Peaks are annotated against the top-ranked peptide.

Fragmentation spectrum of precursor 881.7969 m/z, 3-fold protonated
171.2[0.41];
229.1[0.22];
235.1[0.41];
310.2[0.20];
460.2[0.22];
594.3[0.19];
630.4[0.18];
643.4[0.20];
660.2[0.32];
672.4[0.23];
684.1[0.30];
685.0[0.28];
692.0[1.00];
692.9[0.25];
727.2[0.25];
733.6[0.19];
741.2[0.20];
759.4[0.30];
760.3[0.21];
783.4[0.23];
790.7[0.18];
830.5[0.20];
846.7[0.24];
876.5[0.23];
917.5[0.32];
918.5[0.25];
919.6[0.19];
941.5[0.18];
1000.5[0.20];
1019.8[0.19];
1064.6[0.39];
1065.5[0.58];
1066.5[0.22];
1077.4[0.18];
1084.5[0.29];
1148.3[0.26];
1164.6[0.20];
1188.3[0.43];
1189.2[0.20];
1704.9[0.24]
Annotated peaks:
  460.2 y(4)
  672.4 y(6)
  759.4 y(7)
  830.5 y(8)
  917.5 y(9)
  1064.6 y(10)
  171.2 b(1)
  741.2 b(13)++
  790.7 b(14)++
  1084.5 y(20)-H2O++ or b(20)-NH3++
Best hit: [Acetyl]-KVTSVVFHPSQDLVFSASPDATIR - outside chance, 35%

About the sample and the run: Species listed for the study: Homo sapiens and Mus musculus. The sample: extract: in-gel tryptic digest. Enzymatic digestion was performed using trypsin. MS/MS on Orbitrap Fusion Lumos, fragmentation by HCD. Fragments were measured at unit resolution, so match them within 0.5 m/z.